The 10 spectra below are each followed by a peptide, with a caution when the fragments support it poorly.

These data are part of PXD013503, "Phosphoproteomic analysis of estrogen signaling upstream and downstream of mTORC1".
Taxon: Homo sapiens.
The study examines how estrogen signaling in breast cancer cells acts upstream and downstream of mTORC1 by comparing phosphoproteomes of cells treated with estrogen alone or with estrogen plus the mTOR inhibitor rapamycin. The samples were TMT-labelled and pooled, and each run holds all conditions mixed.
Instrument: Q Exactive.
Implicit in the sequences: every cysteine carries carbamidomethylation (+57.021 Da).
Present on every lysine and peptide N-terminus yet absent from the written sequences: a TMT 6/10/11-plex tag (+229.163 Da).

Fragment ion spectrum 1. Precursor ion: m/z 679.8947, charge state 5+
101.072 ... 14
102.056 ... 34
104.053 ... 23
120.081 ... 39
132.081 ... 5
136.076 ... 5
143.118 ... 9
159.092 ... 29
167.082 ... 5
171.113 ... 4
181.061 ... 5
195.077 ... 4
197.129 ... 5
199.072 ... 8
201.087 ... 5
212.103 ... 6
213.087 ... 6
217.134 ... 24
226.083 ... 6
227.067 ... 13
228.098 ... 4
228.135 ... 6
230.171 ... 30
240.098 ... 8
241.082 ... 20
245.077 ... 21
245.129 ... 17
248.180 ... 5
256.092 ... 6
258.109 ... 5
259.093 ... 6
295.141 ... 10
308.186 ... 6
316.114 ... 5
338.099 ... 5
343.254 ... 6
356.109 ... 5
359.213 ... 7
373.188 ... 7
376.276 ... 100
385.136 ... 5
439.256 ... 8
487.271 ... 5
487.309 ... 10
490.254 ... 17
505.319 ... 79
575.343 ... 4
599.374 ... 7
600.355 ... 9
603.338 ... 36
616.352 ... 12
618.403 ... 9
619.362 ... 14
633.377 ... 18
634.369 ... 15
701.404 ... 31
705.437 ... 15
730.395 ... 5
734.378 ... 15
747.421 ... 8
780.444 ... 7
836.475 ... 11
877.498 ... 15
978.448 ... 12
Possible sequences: not identified

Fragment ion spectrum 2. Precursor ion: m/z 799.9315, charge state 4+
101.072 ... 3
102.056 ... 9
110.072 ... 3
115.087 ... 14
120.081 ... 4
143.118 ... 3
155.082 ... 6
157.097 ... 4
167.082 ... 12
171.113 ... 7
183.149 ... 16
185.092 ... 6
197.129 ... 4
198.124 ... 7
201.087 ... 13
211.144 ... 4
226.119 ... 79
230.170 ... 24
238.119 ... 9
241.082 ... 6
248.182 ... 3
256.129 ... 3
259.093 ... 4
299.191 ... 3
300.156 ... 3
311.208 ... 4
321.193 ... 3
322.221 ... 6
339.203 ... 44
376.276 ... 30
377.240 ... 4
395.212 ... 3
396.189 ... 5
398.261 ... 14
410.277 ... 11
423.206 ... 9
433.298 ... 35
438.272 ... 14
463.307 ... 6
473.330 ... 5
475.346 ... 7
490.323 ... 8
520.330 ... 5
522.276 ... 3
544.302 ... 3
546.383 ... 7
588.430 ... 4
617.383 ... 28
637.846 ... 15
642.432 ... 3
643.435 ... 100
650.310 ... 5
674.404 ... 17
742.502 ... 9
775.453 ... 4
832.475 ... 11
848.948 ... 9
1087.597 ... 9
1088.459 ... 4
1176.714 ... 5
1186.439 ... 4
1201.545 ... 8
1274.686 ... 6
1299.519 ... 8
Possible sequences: no confident match

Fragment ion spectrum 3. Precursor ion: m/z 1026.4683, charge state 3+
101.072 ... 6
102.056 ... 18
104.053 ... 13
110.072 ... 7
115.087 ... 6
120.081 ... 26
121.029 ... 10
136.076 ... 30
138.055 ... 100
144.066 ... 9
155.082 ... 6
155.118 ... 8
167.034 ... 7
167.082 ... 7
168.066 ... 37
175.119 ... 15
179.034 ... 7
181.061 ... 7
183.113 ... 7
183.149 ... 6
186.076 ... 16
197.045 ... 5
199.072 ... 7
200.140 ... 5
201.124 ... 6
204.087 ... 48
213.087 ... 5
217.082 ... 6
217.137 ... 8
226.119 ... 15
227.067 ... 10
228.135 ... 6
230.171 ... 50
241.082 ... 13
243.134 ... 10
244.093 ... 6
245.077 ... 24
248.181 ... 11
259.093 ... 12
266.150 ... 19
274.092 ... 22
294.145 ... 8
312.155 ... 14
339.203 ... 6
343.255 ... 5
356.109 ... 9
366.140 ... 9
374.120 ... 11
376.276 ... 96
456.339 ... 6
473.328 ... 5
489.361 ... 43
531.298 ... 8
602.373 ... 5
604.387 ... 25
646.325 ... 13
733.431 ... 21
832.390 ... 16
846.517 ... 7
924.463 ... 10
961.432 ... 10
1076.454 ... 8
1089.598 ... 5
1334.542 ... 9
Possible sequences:
#1 ATEDGEEDEEMIES[Phospho]IENLEDLK as its M+1 isotope 99%
Modified residues: phosphorylation on S14
Molecular formula: C119[13C]8H205N26[15N]2O55PS
Monoisotopic mass: 3075.3772 Da
Cleavages seen: 12 of 21
Explained peaks: 376.276 [y1], 489.361 [y2], 604.387 [y3], 733.431 [y4], 846.517 [y5], 1089.598 [y7], 531.298 [b3], 646.325 [b4], 832.390 [b6], 961.432 [b7], 1076.454 [b8], 1334.542 [b10], 356.109 [EED-H2O internal], 374.120 [EED internal], 102.056 [imm(E)], 104.053 [imm(M)], 230.171 [tag ion]

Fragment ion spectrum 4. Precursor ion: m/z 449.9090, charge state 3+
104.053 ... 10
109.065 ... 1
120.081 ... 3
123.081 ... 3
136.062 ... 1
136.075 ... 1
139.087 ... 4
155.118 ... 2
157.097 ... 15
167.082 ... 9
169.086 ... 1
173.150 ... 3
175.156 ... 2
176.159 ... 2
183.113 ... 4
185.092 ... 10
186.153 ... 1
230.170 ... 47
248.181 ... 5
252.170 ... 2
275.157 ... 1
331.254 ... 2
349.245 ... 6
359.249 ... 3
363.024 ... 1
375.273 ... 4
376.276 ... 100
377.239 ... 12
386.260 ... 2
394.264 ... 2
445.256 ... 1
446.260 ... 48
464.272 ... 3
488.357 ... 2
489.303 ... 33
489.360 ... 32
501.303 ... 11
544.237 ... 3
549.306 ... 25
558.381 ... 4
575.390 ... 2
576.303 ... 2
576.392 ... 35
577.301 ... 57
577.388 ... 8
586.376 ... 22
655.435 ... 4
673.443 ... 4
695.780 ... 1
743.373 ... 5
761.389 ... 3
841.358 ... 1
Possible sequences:
#1 FS[Phospho]MPSLK 99%
Modified residues: phosphorylation on S2
Molecular formula: C53[13C]8H101N10[15N]2O17PS
Monoisotopic mass: 1346.7075 Da
Cleavages seen: 6 of 6
Explained peaks: 376.276 [y1], 489.360 [y2], 576.392 [y3], 673.443 [y4], 377.239 [b1], 544.237 [b2], 359.249 [y1-NH3], 558.381 [y3-H2O], 655.435 [y4-H2O], 446.260 [b2-H3PO4], 577.301 [b3-H3PO4], 761.389 [b5-H3PO4], 841.358 [b5-H2O], 349.245 [a1], 157.097 [PS-CO internal], 167.082 [PS-H2O internal], 185.092 [PS internal], 104.053 [imm(M)], 120.081 [imm(F)], 230.170 [tag ion], 577.388 [y3 13C]

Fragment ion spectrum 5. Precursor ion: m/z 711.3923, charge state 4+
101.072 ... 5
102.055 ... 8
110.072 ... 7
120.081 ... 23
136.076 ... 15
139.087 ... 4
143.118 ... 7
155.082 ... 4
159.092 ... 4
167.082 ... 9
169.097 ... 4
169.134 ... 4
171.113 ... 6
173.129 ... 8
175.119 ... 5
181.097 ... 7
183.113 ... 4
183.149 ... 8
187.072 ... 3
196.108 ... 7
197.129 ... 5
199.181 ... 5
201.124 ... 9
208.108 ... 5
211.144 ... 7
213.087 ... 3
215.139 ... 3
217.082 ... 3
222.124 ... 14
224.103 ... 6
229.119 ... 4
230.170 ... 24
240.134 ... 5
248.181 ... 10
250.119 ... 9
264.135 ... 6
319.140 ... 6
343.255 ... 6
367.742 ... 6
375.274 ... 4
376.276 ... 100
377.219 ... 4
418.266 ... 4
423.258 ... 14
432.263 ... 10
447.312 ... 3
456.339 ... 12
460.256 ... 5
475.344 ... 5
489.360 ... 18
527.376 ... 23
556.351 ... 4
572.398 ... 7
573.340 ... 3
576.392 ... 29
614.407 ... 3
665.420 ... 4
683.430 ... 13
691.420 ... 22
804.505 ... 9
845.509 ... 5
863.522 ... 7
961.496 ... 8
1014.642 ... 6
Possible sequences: none found

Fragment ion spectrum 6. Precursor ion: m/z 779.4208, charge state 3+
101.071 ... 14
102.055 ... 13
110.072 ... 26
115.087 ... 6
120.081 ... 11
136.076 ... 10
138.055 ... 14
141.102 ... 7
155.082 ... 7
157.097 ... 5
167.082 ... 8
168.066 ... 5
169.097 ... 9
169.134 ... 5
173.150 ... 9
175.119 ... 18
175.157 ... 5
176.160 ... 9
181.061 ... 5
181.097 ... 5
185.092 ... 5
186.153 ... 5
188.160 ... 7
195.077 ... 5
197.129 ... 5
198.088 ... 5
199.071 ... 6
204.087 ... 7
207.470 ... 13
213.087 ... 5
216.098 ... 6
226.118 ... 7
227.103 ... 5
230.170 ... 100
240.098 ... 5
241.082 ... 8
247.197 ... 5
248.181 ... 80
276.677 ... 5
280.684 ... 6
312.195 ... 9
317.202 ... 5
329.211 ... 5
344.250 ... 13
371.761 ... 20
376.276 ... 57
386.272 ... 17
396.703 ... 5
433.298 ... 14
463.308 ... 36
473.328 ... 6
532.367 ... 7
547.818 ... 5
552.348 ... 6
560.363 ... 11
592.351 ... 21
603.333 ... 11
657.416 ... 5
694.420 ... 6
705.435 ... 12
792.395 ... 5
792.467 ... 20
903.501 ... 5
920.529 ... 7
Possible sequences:
#1 RPS[Phospho]AAPASQQLQSLESK 90%
Modified residues: phosphorylation on S3
Molecular formula: C91[13C]8H169N26[15N]2O34P
Monoisotopic mass: 2335.2303 Da
Cleavages seen: 8 of 16
Explained peaks: 376.276 [y1], 463.308 [y2], 592.351 [y3], 705.435 [y4], 792.467 [y5], 920.529 [y6], 386.272 [b1], 792.395 [b5], 396.703 [b5++], 903.501 [y6-NH3], 552.348 [b3-H3PO4], 276.677 [b3-H3PO4++], 312.195 [b4-H3PO4++], 694.420 [b5-H3PO4], 603.333 [b10-H3PO4++], 101.071 [imm(Q)], 102.055 [imm(E)], 230.170 [tag ion]

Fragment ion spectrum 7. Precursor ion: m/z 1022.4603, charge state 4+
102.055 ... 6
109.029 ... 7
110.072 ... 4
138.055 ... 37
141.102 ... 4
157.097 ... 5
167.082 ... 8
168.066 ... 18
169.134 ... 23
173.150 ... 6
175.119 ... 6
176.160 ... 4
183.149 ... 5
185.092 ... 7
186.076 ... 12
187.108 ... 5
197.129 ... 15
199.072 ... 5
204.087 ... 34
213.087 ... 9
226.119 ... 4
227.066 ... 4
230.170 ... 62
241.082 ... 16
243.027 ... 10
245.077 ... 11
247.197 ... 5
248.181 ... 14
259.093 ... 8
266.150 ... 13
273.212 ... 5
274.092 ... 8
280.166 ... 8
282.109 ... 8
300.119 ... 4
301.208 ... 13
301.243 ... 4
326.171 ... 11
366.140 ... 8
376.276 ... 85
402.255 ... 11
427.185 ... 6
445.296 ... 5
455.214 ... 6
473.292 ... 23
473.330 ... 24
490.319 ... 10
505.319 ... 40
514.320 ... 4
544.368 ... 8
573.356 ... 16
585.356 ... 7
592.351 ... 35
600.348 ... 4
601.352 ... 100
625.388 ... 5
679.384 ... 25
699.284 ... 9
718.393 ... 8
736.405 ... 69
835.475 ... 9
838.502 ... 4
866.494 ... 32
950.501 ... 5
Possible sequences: no confident match

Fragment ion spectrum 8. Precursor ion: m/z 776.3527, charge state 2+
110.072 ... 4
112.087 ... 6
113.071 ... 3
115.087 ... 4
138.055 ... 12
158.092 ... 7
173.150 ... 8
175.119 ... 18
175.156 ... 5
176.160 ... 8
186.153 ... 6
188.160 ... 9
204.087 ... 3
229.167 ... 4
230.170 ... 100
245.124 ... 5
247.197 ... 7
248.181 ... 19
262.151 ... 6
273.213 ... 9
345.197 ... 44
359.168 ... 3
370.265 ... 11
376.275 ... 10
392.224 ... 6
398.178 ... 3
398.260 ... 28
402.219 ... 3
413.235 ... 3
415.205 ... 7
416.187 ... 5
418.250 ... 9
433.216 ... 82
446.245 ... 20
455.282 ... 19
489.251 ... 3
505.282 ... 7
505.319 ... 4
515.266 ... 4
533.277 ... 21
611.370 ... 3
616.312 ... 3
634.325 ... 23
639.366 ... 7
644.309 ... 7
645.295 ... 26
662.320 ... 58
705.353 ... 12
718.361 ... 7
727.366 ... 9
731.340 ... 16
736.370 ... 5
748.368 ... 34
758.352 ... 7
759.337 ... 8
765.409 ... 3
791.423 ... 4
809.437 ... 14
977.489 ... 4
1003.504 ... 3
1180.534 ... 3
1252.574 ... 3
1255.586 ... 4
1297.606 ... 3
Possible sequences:
#1 PAGPSTS[Phospho]PDGNSR 85%
#2 PAGPST[Phospho]SPDGNSR 10%
Too few site-determining ions to place the modification firmly.
Modified residues: phosphorylation on S7
Molecular formula: C57[13C]4H100N18[15N]O26P
Monoisotopic mass: 1550.6929 Da
Cleavages seen: 7 of 12
Explained peaks, taking the likeliest candidate: 175.119 [y1], 262.151 [y2], 433.216 [y4], 645.295 [y6], 398.260 [b2], 455.282 [b3], 639.366 [b5], 158.092 [y1-NH3], 245.124 [y2-NH3], 359.168 [y3-NH3], 415.205 [y4-H2O], 416.187 [y4-NH3], 809.437 [b7-H3PO4], 370.265 [a2], 611.370 [a5], 727.366 [parent-H3PO4++], 112.087 [imm(R-NH3)], 230.170 [tag ion]

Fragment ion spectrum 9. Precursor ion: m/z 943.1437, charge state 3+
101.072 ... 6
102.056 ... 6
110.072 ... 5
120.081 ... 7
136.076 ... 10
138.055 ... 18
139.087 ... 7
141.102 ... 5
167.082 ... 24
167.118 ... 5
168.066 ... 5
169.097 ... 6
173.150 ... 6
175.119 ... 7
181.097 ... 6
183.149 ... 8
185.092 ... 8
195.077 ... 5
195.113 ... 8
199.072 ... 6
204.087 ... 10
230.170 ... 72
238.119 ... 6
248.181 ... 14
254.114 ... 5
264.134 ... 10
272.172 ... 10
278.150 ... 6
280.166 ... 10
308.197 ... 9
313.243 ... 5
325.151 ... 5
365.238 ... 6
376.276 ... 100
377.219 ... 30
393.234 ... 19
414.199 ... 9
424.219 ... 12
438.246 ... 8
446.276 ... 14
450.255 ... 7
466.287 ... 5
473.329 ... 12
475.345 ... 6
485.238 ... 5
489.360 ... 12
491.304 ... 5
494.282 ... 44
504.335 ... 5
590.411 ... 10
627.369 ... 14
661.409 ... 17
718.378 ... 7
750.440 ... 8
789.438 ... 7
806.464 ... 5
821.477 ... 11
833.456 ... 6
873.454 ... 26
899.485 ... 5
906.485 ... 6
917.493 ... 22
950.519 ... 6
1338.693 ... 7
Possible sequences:
#1 YTPPTQPPIS[Phospho]PPYQEACTLK as its M+1 isotope 99%
Modified residues: phosphorylation on S10
Molecular formula: C120[13C]8H199N26[15N]2O39PS
Monoisotopic mass: 2825.4117 Da
Cleavages seen: 12 of 19
Explained peaks: 376.276 [y1], 489.360 [y2], 590.411 [y3], 750.440 [y4], 821.477 [y5], 950.519 [y6], 1338.693 [y9], 718.378 [y10++], 393.234 [b1], 494.282 [b2], 789.438 [b5], 917.493 [b6], 906.485 [y14-H3PO4++], 899.485 [b6-H2O], 365.238 [a1], 466.287 [a2], 308.197 [PPI internal], 424.219 [PPTQ internal], 101.072 [imm(Q)], 102.056 [imm(E)], 136.076 [imm(Y)], 230.170 [tag ion]

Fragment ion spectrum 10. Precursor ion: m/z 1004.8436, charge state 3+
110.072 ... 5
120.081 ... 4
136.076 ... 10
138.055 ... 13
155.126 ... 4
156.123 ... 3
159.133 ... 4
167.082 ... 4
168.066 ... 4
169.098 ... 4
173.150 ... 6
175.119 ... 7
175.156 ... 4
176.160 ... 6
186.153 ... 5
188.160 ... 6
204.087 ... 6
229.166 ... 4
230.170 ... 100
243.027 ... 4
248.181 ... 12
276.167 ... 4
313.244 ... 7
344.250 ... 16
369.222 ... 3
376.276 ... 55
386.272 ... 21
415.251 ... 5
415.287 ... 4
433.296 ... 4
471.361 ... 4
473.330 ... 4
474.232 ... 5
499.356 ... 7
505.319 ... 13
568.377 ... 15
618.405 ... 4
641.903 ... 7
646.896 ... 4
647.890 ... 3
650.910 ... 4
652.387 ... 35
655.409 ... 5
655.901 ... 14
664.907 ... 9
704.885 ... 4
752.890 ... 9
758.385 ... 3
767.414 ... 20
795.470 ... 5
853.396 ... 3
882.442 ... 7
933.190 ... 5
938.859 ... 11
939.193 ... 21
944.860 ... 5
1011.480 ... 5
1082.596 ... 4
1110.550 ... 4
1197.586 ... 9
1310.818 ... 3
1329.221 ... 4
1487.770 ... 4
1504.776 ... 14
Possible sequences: no reliable match